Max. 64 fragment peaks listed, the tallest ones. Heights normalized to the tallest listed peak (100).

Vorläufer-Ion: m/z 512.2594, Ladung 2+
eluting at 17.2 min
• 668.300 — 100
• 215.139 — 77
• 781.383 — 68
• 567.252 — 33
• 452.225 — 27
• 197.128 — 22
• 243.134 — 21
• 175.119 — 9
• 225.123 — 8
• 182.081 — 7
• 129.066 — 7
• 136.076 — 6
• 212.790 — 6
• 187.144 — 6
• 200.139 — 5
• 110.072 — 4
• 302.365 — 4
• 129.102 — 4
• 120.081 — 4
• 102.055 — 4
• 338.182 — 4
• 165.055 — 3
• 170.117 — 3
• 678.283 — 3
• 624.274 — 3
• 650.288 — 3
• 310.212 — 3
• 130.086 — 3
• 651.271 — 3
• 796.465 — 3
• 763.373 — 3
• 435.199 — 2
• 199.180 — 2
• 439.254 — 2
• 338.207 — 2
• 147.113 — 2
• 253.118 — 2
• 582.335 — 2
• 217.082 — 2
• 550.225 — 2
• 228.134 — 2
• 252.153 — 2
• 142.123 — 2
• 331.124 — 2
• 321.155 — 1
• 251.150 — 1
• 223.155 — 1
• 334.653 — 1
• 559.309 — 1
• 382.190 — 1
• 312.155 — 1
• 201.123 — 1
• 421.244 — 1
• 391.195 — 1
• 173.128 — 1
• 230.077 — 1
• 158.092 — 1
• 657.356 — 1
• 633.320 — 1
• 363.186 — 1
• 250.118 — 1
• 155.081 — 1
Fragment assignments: y1 175.119, y2 338.182, y3 452.225, y4 567.252, y5 668.300, y5++ 334.653, y6 781.383, y6++ 391.195, b2 243.134, y1-NH3 158.092, y2-NH3 321.155, y3-NH3 435.199, y4-NH3 550.225, y5-H2O 650.288, y5-NH3 651.271, y6-H2O 763.373, y6-H2O++ 382.190, b2-H2O 225.123, b3-H2O 338.207, b4-H2O 439.254, a1 102.055, a2 215.139, internal-TD 217.082, internal-DN 230.077, internal-TDN 331.124, imm(Y) 136.076
Putative peptide: EIITDNYR (0.99)
Precursor mass error: +0.9 ppm; Explained intensity: 76%; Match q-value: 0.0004; Precursor neutral mass: 1022.504 Da; Residues the ladder does not order: E1-I2

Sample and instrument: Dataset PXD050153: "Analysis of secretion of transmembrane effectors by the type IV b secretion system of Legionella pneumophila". This one is from Legionella pneumophila. Protein digestion was performed with trypsin. Fragmentation was carried out by HCD, with Q Exactive as the instrument.